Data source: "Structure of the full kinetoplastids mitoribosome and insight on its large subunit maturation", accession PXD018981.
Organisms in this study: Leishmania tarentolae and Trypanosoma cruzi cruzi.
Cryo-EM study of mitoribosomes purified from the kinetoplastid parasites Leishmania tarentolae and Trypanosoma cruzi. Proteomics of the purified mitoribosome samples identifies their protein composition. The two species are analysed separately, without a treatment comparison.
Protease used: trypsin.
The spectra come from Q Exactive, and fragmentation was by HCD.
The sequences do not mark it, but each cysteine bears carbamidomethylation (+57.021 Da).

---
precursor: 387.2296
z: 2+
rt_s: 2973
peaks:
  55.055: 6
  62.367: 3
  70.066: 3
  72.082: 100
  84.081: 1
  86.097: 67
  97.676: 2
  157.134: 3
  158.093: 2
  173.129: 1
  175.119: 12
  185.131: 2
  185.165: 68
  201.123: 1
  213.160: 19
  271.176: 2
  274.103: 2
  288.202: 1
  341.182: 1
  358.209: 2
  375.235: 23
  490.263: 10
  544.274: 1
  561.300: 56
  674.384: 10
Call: VLADSLR (secure)
PTMs: none
Chemical formula: C33H60N10O11
Monoisotopic mass: 772.4443 Da
Intensity explained: 94%
Neutral mass: 772.445 Da
Residues the ladder does not order: none
Matched peaks:
- immonium V, 72.08
- a2, 185.17
- immonium L/I, 86.10
- y5, 561.30
- y3, 375.24
- b2, 213.16
- y1, 175.12
- y6, 674.38
- y4, 490.26
- y1-NH3, 158.09
- y2-NH3, 271.18
- internal ADS, 274.10
- y3-NH3, 358.21
- y5-NH3, 544.27
- internal SL-CO, 173.13
- y2, 288.20
- internal SL, 201.12